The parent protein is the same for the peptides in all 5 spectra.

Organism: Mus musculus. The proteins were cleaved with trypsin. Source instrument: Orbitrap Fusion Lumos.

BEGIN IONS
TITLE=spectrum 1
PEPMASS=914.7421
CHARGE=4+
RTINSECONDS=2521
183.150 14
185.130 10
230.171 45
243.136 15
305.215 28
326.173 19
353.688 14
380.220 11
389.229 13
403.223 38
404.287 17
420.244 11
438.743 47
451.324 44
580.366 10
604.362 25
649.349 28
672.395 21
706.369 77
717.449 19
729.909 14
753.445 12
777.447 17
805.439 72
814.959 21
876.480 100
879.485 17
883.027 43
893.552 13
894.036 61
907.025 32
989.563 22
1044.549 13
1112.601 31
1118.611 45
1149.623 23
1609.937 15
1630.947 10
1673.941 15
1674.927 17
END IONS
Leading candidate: [TMTpro]-TQDGVALEIQPLNSQEGLDSEDK[TMTpro]EK[TMTpro], 90%
Peaks accounted for: [(451.324, "y1"), (580.366, "y2"), (672.395, "y6++"), (729.909, "y7++"), (814.959, "y9++"), (879.485, "y10++"), (649.349, "b3"), (706.369, "b4"), (805.439, "b5"), (876.480, "b6"), (989.563, "b7"), (1118.611, "b8"), (777.447, "y8-H2O++"), (185.130, "AL internal"), (243.136, "LE internal"), (305.215, "whole tag")]

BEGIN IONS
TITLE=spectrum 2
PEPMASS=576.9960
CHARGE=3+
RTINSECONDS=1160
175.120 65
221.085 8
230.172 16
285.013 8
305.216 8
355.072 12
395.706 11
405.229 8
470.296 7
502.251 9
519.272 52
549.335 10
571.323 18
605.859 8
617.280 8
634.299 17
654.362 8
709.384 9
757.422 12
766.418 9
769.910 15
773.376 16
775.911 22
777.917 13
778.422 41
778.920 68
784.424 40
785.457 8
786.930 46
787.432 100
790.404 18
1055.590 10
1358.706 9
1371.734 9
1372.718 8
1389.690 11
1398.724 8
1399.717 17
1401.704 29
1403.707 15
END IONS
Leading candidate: [TMTpro]-SK[TMTpro]DRDNMVR, 99%
Peaks accounted for: [(175.120, "y1"), (405.229, "y3"), (519.272, "y4"), (634.299, "y5"), (790.404, "y6"), (395.706, "y6++"), (470.296, "b3++"), (605.859, "b5++"), (502.251, "y4-NH3"), (617.280, "y5-NH3"), (773.376, "y6-NH3"), (654.362, "b6-NH3++"), (571.323, "prec-NH3+++"), (305.216, "whole tag")]

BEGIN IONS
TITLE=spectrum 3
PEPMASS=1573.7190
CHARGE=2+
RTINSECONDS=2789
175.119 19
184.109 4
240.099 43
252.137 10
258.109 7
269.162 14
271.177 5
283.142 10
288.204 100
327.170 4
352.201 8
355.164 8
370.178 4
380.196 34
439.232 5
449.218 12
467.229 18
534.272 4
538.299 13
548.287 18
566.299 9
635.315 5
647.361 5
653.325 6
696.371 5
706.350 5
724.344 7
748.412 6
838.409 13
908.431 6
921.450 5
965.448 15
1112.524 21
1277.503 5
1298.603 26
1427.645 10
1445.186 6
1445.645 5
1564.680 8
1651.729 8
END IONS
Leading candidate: [Acetyl]-TNPPGQSVSANTVAESHEGEFGC[Carbamidomethyl]TLMDLR, 99%
Peaks accounted for: [(175.119, "y1"), (288.204, "y2"), (534.272, "y4"), (647.361, "y5"), (748.412, "y6"), (908.431, "y7"), (965.448, "y8"), (1112.524, "y9"), (1298.603, "y11"), (1427.645, "y12"), (1564.680, "y13"), (1651.729, "y14"), (1445.186, "y27++"), (258.109, "b2"), (355.164, "b3"), (271.177, "y2-NH3"), (240.099, "b2-H2O"), (327.170, "a3"), (252.137, "PPG internal"), (283.142, "PGQ internal"), (380.196, "PPGQ internal"), (467.229, "PPGQS internal"), (566.299, "PPGQSV internal")]

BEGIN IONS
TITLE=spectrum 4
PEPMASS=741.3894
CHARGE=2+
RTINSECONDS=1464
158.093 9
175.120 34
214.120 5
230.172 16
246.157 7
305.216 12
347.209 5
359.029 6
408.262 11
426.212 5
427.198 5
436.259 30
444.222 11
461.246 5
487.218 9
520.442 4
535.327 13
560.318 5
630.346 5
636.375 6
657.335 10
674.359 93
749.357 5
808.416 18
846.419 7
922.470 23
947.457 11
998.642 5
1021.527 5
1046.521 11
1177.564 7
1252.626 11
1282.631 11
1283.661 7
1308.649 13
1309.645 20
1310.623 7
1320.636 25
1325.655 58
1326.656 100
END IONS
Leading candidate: [TMTpro]-MVTGDNVNTAR, 99%
Peaks accounted for: [(175.120, "y1"), (246.157, "y2"), (347.209, "y3"), (461.246, "y4"), (560.318, "y5"), (674.359, "y6"), (846.419, "y8"), (947.457, "y9"), (1046.521, "y10"), (436.259, "b1"), (535.327, "b2"), (636.375, "b3"), (808.416, "b5"), (922.470, "b6"), (1021.527, "b7"), (158.093, "y1-NH3"), (444.222, "y4-NH3"), (657.335, "y6-NH3"), (408.262, "a1"), (214.120, "NV internal"), (305.216, "whole tag")]

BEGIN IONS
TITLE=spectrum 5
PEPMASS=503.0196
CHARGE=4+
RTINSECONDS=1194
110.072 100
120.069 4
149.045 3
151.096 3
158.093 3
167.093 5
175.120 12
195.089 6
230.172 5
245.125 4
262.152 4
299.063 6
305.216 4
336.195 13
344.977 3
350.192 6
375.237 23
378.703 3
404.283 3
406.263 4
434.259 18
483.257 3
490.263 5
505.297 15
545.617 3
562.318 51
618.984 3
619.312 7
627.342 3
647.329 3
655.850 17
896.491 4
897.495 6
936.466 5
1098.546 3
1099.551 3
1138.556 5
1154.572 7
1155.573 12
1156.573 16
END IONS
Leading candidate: [TMTpro]-EAGHGSDK[TMTpro]EDISR, 99%
Peaks accounted for: [(175.120, "y1"), (262.152, "y2"), (375.237, "y3"), (490.263, "y4"), (619.312, "y5"), (627.342, "y8++"), (655.850, "y9++"), (483.257, "y10+++"), (434.259, "b1"), (505.297, "b2"), (562.318, "b3"), (350.192, "b4++"), (378.703, "b5++"), (545.617, "b10+++"), (158.093, "y1-NH3"), (245.125, "y2-NH3"), (406.263, "a1"), (167.093, "GH-CO internal"), (195.089, "GH internal"), (110.072, "Imm-H"), (305.216, "whole tag")]

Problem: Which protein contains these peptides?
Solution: Plasma membrane calcium-transporting ATPase 4 (Atp2b4, Q6Q477).

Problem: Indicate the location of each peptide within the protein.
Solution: TNPPGQSVSANTVAESHEGEFGCTLMDLR (2-30), TQDGVALEIQPLNSQEGLDSEDKEK (316-340), SKDRDNMVR (617-625), MVTGDNVNTAR (695-705), EAGHGSDKEDISR (1060-1072).

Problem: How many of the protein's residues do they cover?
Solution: The coverage comes to 87 of 1205 residues, or 7%.